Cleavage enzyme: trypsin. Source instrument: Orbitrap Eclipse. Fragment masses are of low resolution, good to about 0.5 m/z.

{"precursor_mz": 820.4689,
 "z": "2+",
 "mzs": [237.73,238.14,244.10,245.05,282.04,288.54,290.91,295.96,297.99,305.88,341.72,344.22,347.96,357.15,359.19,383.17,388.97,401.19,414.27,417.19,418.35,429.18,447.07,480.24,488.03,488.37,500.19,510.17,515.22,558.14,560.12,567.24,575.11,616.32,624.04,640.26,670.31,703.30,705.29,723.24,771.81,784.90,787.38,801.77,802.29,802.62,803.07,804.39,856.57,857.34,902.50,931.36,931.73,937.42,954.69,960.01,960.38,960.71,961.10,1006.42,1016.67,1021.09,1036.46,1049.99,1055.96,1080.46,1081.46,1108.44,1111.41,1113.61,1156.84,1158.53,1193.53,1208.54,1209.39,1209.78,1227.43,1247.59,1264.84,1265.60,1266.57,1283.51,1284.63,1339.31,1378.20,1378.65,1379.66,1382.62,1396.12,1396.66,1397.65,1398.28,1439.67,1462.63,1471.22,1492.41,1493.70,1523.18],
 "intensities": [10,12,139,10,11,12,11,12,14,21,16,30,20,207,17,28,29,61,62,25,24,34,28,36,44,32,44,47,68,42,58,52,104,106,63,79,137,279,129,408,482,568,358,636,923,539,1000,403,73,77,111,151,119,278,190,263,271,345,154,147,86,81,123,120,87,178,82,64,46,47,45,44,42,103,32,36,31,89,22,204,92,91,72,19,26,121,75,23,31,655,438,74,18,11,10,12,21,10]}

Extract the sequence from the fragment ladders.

Charge 2+ and m/z 820.4689 put the neutral mass of the precursor at 1638.923 Da.

y series | from C-terminus | start H2O + H+ (19.018):
y2 244.10: +225.08 = a mass that would fit K/Q + P
y3 357.15: +113.05 = L/I
y4 414.27: +57.12 = G
y5 515.22: +100.95 = T
y6 616.32: +101.10 = T
y7 703.30: +86.98 = S
y8 804.39: +101.09 = T
y10 1080.46: +276.07 = a mass that would fit E + F, or E + M(+15.99), or L/I + Y
y11 1193.53: +113.07 = L/I
From the last y ion to the intact peptide (MH+): 446.40 = an unassigned stretch

The b series goes from the N-terminus, and its starting value is a proton (1.007):
b? 447.07: +446.06 = an unassigned stretch
b? 560.12: +113.05 = L/I
b? 723.24: +163.12 = Y
b? 937.42: +214.18 = a mass that would fit D + V, or L/I + T
b? 1283.51: +346.09 = an unassigned stretch
b? 1396.66: +113.15 = L/I
b? 1493.70: +97.04 = P
What remains between the final b ion and the whole peptide (MH+, less water)? 128.22 = K/Q

Joining the ladders at b 723.24 and y 804.39: 113.31 = L/I

Combined: {446.06}LYLTSTTGLP(K/Q). These steps give only the mass of each gap. Mass does not tell L from I, so L stands for either.

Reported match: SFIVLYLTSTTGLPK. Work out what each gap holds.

- SFIV: calculated 446.253, observed 446.06
Calculated mass 1638.923 Da; observed 1638.923 Da.

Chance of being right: 0.99
Annotation: 1396.66 b13, 1397.65 b13 M+1, 723.24 b6, 804.39 y8, 703.30 y7, 937.42 b8, 357.15 y3, 1265.60 b12-H2O, 1080.46 y10, 1006.42 b9-H2O, 244.10 y2, 705.29 b6-H2O, 1378.65 b13-H2O, 616.32 y6, 1208.54 b11-H2O, 1266.57 b12-H2O M+1, 1283.51 b12, 1081.46 y10 M+1, 1284.63 b12 M+1, 515.22 y5, 414.27 y4, 560.12 b5, 1193.53 y11, 429.18 b4-H2O, 1209.39 b11-H2O M+1, 447.07 b4, 1493.70 b14